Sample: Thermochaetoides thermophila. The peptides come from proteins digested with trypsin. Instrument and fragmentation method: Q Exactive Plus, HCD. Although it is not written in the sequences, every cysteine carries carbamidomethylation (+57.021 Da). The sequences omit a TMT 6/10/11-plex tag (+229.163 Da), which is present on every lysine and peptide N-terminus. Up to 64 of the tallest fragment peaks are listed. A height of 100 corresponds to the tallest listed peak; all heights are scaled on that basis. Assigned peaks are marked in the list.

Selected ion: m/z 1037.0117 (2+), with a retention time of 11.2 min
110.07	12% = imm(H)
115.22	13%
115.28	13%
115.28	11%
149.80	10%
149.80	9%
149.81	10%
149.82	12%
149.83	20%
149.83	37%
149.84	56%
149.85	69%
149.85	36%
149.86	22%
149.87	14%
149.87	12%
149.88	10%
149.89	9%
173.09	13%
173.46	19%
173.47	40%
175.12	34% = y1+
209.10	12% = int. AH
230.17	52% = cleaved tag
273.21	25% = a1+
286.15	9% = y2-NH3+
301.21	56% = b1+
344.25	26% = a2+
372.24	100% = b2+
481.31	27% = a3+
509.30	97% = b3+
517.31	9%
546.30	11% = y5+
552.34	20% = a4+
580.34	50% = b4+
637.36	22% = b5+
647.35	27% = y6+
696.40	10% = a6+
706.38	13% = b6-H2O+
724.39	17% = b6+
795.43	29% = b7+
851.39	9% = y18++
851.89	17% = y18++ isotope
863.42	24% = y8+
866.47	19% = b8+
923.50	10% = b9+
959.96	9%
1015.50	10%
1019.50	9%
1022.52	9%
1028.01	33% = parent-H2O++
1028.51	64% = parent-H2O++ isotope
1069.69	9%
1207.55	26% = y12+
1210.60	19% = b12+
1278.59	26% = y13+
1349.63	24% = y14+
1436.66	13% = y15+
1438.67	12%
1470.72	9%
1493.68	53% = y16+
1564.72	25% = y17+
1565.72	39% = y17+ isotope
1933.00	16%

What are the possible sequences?
AAHAGSAAGSAESETGSVQR, near certain, 99%

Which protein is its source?
Eukaryotic translation initiation factor 3 subunit A (TIF32, G0SHB1, Chaetomium thermophilum), residues 524 to 543.

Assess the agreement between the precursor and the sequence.
With a calculated m/z of 1037.0116, the error comes to +0.1 ppm.

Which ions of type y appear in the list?
y1, y5, y6, y8, y12, y13, y14, y15, y16, y17 and y18.